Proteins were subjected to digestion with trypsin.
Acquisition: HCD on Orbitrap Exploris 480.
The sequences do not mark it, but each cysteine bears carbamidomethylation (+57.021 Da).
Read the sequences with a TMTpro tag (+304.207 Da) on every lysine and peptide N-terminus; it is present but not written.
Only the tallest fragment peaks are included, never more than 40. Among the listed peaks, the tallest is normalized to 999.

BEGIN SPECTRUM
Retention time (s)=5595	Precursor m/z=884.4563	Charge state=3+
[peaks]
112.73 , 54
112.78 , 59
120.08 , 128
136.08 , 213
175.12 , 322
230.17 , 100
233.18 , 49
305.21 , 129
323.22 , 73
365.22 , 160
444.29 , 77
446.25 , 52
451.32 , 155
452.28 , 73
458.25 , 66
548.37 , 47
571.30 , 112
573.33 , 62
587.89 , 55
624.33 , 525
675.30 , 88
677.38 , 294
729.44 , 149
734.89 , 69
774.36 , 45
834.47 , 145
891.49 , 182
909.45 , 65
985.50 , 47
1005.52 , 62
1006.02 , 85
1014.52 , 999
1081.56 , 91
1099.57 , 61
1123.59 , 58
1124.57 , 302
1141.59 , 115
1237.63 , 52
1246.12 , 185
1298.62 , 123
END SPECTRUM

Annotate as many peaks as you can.
175.12 -> y1 +R, 444.29 -> y4 +GVI, 573.33 -> y5 +E, 729.44 -> y6 +R, 365.22 -> y6 2+, 458.25 -> y8 2+ +AD, 1141.59 -> y10 +PE, 571.30 -> y10 2+, 677.38 -> y12 2+ +VI, 734.89 -> y13 2+ +D, 909.45 -> y16 2+ +GYE, 1014.52 -> y18 2+ +PL, 452.28 -> b1 +F, 624.33 -> b3 +GD, 834.47 -> b5 +PL, 891.49 -> b6 +G, 1298.62 -> b9 +YED, 1123.59 -> y10-H2O, 1124.57 -> y10-NH3, 1005.52 -> y18-H2O 2+, 1006.02 -> y18-NH3 2+, 675.30 -> int PLGYED, 120.08 -> Imm-F, 136.08 -> Imm-Y, 305.21 -> whole tag

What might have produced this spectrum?
FGDPLGYEDVIPEADREGVIR - 0.99

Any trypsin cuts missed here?
The chain stayed uncut after R16, which makes 1.

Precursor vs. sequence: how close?
We calculate m/z 884.4594, so the error is -3.5 ppm.

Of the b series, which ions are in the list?
b1, b3, b5, b6 and b9.

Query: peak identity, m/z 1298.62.
m/z 1298.62 is assigned as b9, that is, the first 9 residues (FGDPLGYED), charge 1+.